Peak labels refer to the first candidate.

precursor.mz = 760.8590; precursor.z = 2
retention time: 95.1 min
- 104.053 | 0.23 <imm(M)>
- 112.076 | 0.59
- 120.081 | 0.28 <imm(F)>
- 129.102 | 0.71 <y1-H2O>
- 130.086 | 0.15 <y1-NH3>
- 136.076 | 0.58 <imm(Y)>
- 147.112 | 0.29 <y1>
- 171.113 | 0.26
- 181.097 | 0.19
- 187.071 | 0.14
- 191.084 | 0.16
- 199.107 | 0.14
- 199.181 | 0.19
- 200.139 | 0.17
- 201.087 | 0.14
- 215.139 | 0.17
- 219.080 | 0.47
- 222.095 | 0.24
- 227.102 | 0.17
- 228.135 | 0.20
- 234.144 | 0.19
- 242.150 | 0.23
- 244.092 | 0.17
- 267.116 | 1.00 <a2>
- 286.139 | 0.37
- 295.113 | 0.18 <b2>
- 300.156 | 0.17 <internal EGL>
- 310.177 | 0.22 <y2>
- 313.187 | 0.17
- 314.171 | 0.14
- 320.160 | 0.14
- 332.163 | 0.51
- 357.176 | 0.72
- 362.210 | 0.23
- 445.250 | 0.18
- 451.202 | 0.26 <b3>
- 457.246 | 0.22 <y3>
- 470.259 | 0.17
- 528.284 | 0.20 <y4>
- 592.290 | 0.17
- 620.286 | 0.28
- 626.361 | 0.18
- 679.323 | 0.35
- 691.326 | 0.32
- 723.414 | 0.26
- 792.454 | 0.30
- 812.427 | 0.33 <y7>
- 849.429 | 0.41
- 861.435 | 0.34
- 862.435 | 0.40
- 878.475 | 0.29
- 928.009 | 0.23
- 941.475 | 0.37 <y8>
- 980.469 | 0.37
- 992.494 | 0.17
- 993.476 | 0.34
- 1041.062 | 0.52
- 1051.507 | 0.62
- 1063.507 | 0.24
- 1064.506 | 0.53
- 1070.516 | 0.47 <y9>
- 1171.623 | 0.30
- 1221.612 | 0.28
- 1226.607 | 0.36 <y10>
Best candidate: MYK(fo)EEGLNAFYK
ID confidence: fairly high
PTMs: formylation on K3
Chemical formula: C70H101N15O21S
Calculated monoisotopic mass: 1519.7017 Da
Error: +1.1 ppm
Matched intensity: 31%
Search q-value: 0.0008
Protein: Solute carrier family 25 member 3 (Slc25a3, Q8VEM8)
Organism: Mus musculus

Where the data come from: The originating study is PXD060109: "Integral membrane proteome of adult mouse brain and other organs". Species sampled: Mus musculus. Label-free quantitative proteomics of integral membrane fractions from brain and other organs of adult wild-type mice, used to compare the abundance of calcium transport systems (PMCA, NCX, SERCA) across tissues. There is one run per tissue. Sample conditions: genotype: wild type; material: forebrain; extract: integral membrane fraction (carbonate-extracted); time: adult. The digestion used trypsin.